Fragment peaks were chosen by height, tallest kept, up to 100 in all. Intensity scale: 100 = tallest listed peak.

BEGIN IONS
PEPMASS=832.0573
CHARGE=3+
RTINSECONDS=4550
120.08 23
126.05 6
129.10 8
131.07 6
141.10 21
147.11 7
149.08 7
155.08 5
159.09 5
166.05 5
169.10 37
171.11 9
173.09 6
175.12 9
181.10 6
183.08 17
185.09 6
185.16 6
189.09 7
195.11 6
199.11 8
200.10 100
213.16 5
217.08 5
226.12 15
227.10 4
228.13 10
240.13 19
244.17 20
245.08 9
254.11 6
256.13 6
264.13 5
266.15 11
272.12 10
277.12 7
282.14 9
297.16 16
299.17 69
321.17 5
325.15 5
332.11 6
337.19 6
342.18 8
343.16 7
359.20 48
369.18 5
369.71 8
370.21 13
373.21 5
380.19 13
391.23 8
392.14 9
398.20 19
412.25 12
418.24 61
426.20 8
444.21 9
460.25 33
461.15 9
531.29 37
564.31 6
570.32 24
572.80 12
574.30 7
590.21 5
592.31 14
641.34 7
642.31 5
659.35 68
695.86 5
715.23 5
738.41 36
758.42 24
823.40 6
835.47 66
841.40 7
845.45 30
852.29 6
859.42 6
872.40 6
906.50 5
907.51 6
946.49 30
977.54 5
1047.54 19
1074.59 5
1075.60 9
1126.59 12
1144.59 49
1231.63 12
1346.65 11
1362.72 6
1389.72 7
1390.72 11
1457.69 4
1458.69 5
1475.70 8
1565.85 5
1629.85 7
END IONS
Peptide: AQVISEDEFEDSPTTSVQATPSR (confidence 0.99)
Modified residues: none | Molecular formula: C104H164N28O43 | Theoretical neutral mass: 2493.1507 Da | Error: -0.3 ppm | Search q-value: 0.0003 | From protein: Uncharacterized protein (AXG93_1823s1020, A0A176VWK6) | Location: 1668-1690 | Protein's organism: Marchantia polymorpha | Measured neutral mass: 2493.150 Da | Residues whose order the peaks leave open: A1-Q2, S5-E8, P21-S22
Annotated peaks: 200.10 b2 | 299.17 b3 | 659.35 y6 | 1144.59 y11 | 359.20 y3 | 531.29 y5 | 460.25 y4 | 845.45 y8 | 946.49 y9 | 758.42 y7 | 120.08 immonium F | 398.20 internal QATP | 1047.54 y10 | 183.08 b2-NH3 | 1126.59 y11-H2O | 572.80 y11++ | 412.25 b4 | 1231.63 y12 | 1346.65 y13 | 266.15 y5++ | 228.13 internal QV | 171.11 internal PT-CO | 245.08 internal ED | 392.14 internal DEF | 461.15 internal SEDE | 282.14 b3-NH3 | 175.12 y1 | 199.11 internal PT | 342.18 y3-NH3 | 1475.70 y14 | 189.09 internal TS | 641.34 y6-H2O | 277.12 internal EF | 185.09 internal SP | 872.40 b8 | 332.11 internal SED | 173.09 internal AT | 181.10 internal PT-H2O | 185.16 internal VI-CO | 155.08 internal AT-H2O | 213.16 internal VI | 1458.69 y14-H2O 13C | 642.31 y6-NH3 | 217.08 internal SE | 321.17 y6-H2O++ | 1457.69 y14-H2O

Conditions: The sample is from Marchantia polymorpha. Digestion protease: trypsin. The instrument was Orbitrap Exploris 480, and the fragmentation method was HCD.